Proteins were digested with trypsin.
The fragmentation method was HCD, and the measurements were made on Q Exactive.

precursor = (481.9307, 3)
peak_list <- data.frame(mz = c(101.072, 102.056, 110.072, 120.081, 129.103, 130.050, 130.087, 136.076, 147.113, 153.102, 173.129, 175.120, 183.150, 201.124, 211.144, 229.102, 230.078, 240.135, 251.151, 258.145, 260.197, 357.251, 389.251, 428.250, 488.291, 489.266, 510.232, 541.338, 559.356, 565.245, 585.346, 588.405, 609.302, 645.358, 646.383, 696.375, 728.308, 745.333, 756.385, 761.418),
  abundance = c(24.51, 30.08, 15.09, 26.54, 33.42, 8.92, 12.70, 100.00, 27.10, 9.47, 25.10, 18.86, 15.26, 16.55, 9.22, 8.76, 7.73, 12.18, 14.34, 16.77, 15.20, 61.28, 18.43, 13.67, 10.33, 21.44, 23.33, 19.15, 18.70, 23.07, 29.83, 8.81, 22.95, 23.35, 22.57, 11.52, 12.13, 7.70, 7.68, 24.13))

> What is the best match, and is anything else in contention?
KELGLEEGVDNLK 99%

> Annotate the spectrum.
129.103 = y1-H2O, 102.056 = imm. E, 147.113 = y1, 645.358 = y6, 489.266 = y4, 541.338 = b5, 258.145 = b2, 260.197 = y2, 428.250 = b4, 130.087 = y1-NH3, 240.135 = b2-H2O, 756.385 = y7-H2O
Probable co-eluting peptide: KEC[Carbamidomethyl]FYQPMPLK (3+, m/z 480.91): 357.251 = y3, 488.291 = y4, 565.245 = b4, 585.346 = y5, 728.308 = b5